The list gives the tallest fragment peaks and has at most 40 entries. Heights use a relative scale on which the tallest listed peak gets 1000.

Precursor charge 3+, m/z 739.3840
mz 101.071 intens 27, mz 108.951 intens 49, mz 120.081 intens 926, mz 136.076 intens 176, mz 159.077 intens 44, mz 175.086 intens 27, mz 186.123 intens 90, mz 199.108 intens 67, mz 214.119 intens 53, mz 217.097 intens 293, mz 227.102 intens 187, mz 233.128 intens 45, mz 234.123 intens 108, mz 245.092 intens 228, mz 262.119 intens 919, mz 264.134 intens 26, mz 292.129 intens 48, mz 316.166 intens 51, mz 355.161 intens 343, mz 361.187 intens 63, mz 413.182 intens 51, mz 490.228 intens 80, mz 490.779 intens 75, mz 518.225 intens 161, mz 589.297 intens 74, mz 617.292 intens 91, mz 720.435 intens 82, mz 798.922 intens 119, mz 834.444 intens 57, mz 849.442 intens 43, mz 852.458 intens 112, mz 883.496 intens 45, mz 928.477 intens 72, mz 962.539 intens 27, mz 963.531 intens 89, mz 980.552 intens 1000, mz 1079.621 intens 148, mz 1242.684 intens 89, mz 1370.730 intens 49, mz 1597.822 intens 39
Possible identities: {"FNVSATPEQYVPYSTTRKK": 0.99}
Mods: none | Elemental formula: C100H154N26O31 | Calculated monoisotopic mass: 2215.1273 Da | Share of listed intensity explained: 86% | Bond coverage: 10 of 18 | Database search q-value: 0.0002 | From protein: NADH dehydrogenase [ubiquinone] 1 alpha subcomplex subunit 12 (Ndufa12, Q7TMF3) | Organism: Mus musculus | Observed mass: 2215.130 Da | Order not fixed by the main ion series: F1-N2, S4-A5, P7-E8, S14-K19
Assigned peaks:
m/z 101.071: imm. Q
m/z 120.081: imm. F
m/z 136.076: imm. Y
m/z 159.077: internal SA
m/z 186.123: internal NV-28
m/z 199.108: internal TP
m/z 214.119: internal NV
m/z 227.102: internal PE
m/z 234.123: a2
m/z 245.092: b2-17
m/z 262.119: b2
m/z 264.134: internal QY-28
m/z 292.129: internal QY
m/z 355.161: internal PEQ
m/z 361.187: b3
m/z 490.779: y8^2
m/z 518.225: internal PEQY
m/z 617.292: internal PEQYV
m/z 720.435: y6
m/z 798.922: y13^2
m/z 849.442: y14^2
m/z 883.496: y7
m/z 928.477: y16^2
m/z 962.539: y8-18
m/z 963.531: y8-17
m/z 980.552: y8
m/z 1079.621: y9
m/z 1242.684: y10
m/z 1370.730: y11

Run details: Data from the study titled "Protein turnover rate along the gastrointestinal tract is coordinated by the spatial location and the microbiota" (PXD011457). Sample from Mus musculus. Experimental condition: fraction: SAX fraction pH 11. The enzyme used for digestion was trypsin. The technique used to fragment the peptides was HCD.